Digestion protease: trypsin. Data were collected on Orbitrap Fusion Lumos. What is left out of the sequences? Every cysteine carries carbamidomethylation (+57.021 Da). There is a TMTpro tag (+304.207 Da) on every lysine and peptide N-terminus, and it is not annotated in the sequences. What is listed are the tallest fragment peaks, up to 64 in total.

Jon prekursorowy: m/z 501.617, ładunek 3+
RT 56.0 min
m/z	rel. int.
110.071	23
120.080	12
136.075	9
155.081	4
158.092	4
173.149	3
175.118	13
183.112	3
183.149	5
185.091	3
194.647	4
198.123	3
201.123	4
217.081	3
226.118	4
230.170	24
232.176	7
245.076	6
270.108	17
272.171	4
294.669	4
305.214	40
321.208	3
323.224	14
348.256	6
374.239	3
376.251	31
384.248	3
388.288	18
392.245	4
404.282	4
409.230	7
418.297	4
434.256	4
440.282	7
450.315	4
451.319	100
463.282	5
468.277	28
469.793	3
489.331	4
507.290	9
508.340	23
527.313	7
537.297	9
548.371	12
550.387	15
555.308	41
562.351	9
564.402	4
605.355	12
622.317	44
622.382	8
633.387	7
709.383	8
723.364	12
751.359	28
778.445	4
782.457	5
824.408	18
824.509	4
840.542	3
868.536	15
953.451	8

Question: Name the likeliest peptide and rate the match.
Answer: YSPGDEVK
Confidence: 99%
Not ruled out: none close

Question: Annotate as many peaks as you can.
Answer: 136.08 immonium Y; 270.11 int PGD; 305.21 tag ion; 440.28 a(1)+; 451.32 y(1)+; 468.28 b(1)+; 527.31 a(2)+; 537.30 b(2)-H2O+; 550.39 y(2)+; 555.31 b(2)+; 709.38 b(4)+; 824.41 b(5)+; 953.45 b(6)+

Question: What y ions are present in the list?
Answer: y1 and y2.